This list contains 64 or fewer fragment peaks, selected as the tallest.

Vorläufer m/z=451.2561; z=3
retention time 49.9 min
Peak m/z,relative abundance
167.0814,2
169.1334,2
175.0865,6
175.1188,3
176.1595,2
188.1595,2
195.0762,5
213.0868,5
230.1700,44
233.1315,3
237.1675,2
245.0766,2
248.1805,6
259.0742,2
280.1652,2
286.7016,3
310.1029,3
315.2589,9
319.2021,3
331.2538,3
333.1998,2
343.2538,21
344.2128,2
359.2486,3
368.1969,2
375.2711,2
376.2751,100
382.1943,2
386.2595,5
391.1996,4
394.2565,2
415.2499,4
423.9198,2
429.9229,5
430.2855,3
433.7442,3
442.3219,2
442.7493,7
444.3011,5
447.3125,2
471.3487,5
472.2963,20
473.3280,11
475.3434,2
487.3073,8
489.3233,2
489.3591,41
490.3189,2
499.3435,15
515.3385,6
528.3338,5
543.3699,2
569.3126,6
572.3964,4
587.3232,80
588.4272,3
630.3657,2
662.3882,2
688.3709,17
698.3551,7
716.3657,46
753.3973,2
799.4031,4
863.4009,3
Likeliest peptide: (tmt)-LEDEM(ox)IK(tmt) [99%]
Modified residues: a TMT 6/10/11-plex tag on the N-terminus, oxidation on M5 and a TMT 6/10/11-plex tag on K7 | Molecular formula: C53[13C]8H104N10[15N]2O19S | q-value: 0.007 | Precursor neutral mass: 1350.746 Da | Stretches of unproven order: none
Annotation:
376.2751 → y1
489.3591 → y2
343.2538 → b1
472.2963 → b2
587.3232 → b3
716.3657 → b4
863.4009 → b5
359.2486 → y1-NH3
471.3487 → y2-H2O
572.3964 → y3-CH4SO
569.3126 → b3-H2O
698.3551 → b4-H2O
799.4031 → b5-CH4SO
315.2589 → a1
444.3011 → a2
688.3709 → a4
429.9229 → prec-CH4SO+++
245.0766 → internal-ED
230.1700 → whole tag

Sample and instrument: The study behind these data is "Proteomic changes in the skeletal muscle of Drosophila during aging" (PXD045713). Sampled organism(s): Drosophila melanogaster. Sample conditions: run type: fraction series; strain: w1118; material: thorax (skeletal muscle), male; mixed conditions: age 1 week and 8 weeks; fraction: 6. Protein digestion was performed with trypsin. For these measurements the instrument was Orbitrap Fusion and fragmentation was done by HCD.